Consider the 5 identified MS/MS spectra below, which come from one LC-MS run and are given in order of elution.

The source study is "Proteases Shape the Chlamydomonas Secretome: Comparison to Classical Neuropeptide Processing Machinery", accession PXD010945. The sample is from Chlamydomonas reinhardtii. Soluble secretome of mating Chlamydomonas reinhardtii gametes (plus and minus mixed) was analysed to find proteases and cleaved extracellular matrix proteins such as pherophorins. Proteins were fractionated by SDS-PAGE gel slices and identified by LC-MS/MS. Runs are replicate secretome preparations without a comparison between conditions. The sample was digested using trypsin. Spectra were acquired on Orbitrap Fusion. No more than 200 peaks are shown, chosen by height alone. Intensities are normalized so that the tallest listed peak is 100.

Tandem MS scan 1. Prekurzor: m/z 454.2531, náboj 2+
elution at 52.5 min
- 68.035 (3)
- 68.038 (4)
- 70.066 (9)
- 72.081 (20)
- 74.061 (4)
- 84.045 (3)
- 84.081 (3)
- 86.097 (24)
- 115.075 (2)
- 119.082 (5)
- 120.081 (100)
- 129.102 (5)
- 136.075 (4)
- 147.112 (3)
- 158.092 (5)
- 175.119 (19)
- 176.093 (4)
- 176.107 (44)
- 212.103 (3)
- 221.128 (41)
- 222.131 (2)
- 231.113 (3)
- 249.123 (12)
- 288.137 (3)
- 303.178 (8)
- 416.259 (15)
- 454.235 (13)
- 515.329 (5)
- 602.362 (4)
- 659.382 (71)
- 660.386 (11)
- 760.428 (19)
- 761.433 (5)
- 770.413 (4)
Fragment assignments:
m/z 120.081: imm F
m/z 659.382: y6
m/z 221.128: a2
m/z 86.097: imm L/I
m/z 72.081: imm V
m/z 760.428: y7
m/z 175.119: y1
m/z 416.259: y3
m/z 249.123: b2
m/z 660.386: y6 13C
m/z 303.178: y2
m/z 158.092: y1-17
m/z 515.329: y4
m/z 761.433: y7 13C
m/z 602.362: y5
m/z 74.061: imm T
m/z 231.113: b2-18
m/z 84.045: imm Q-17
m/z 288.137: b3-18
m/z 222.131: a2 13C
Sequence: FTGSVLQR 99%
Modifications: none
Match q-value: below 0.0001
Species: Chlamydomonas reinhardtii

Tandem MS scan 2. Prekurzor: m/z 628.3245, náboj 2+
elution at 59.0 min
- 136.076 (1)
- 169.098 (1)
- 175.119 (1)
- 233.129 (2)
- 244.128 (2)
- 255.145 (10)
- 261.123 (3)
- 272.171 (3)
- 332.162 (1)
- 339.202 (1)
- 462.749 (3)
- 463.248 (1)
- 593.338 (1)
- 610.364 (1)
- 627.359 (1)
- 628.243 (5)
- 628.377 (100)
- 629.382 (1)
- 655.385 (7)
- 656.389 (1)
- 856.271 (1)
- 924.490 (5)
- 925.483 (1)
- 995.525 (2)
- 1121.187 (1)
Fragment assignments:
m/z 655.385: y6
m/z 924.490: y9
m/z 462.749: y9^2
m/z 261.123: b2
m/z 995.525: y10
m/z 233.129: a2
m/z 136.076: imm Y
m/z 169.098: int. PA
m/z 175.119: y1
m/z 332.162: b3
m/z 656.389: y6 13C
m/z 463.248: y9^2 13C
Sequence: YPAPGDPALAQR 90%
Modifications: none
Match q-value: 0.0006
Species: Chlamydomonas reinhardtii

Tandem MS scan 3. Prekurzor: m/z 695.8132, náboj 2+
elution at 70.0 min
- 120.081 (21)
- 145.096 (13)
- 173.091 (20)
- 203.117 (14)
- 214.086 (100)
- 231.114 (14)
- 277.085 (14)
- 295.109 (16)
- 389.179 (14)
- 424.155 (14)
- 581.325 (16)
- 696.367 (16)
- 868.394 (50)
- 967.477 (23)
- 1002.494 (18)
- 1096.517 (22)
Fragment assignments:
m/z 868.394: y8
m/z 967.477: y9
m/z 1096.517: y10
m/z 120.081: imm F
m/z 581.325: y5
m/z 295.109: b2
m/z 424.155: b3
m/z 277.085: int. M[Oxidation]E
m/z 231.114: b2-64
Sequence: FM[Oxidation]EVGDDGLTYK 90%
Modifications: oxidation on M2
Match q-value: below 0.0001
Species: Chlamydomonas reinhardtii

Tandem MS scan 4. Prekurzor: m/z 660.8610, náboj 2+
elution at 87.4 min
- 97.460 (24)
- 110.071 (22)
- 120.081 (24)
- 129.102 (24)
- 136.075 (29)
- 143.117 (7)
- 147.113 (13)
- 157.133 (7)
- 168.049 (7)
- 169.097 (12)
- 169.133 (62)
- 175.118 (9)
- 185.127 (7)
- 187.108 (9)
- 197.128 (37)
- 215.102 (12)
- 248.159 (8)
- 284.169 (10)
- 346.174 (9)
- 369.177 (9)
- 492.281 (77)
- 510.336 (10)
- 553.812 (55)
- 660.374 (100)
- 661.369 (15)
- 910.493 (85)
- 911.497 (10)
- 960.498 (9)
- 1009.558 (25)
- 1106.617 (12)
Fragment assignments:
m/z 910.493: y8
m/z 169.133: int. PV-28
m/z 553.812: y10^2
m/z 197.128: int. PV
m/z 1009.558: y9
m/z 129.102: y1-18
m/z 110.071: imm H
m/z 147.113: y1
m/z 1106.617: y10
m/z 215.102: b2
m/z 284.169: y2
m/z 911.497: y8 13C
m/z 510.336: y4
m/z 369.177: int. DPVG
m/z 187.108: a2
Sequence: VDPVGDLDIIHK 99%
Modifications: none
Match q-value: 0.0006
Species: Chlamydomonas reinhardtii

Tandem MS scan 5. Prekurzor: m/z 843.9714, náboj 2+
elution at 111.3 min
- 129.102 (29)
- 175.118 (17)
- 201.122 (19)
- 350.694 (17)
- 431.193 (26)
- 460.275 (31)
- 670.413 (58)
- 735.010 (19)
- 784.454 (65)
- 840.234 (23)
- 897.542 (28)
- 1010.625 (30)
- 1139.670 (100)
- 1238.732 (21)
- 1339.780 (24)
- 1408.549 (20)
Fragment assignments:
m/z 1139.670: y10
m/z 784.454: y7
m/z 670.413: y6
m/z 460.275: y4
m/z 1010.625: y9
m/z 129.102: y1-18
m/z 897.542: y8
m/z 431.193: b4-18
m/z 1339.780: y12
m/z 1238.732: y11
m/z 201.122: b2
Sequence: ISM[Oxidation]TVELINPIAIEK 99%
Modifications: oxidation on M3
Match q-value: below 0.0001
Species: Chlamydomonas reinhardtii